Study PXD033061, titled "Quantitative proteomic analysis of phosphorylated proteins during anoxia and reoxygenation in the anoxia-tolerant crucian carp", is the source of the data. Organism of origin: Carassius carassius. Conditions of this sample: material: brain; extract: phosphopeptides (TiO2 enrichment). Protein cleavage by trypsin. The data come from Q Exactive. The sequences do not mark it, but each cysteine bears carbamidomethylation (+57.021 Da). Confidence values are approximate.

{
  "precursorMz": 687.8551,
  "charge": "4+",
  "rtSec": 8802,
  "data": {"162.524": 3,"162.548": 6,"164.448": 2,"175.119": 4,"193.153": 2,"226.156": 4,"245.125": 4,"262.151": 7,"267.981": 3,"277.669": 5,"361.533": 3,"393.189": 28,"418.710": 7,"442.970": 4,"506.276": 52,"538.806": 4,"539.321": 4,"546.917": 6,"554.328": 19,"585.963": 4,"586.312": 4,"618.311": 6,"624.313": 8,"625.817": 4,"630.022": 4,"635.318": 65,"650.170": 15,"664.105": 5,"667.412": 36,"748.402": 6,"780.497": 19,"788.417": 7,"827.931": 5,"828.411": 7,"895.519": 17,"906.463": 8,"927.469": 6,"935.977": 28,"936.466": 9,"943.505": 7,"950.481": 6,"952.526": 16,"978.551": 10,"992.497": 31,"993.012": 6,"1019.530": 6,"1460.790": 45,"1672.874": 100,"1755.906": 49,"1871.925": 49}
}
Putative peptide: KPSLQLLDT(+79.97)PDGLRDLGTLELMSR
Estimated confidence: 99%
PTMs: phosphorylation on T9
Calculated mass: 2747.3929 Da
Error: -0.6 ppm
Matched intensity: 74%
Bond coverage: 16 of 23
Protein match: Synaptotagmin-12-like (LOC113043202, A0A6P6JEJ3)
Observed mass: 2747.391 Da
Annotation: 175.119: y1; 226.156: b2; 245.125: y2-NH3; 262.151: y2; 277.669: b5++; 393.189: y3; 506.276: y4; 539.321: int(PSLQL); 554.328: b5; 635.318: y5; 667.412: b6; 748.402: y6; 780.497: b7; 788.417: y14++; 827.931: y15-H2O++; 895.519: b8; 906.463: y8; 935.977: y17-H3PO4++; 950.481: b17++; 978.551: b9-H3PO4; 992.497: b18-NH3++; 1460.790: y13; 1672.874: y15; 1755.906: y16-H3PO4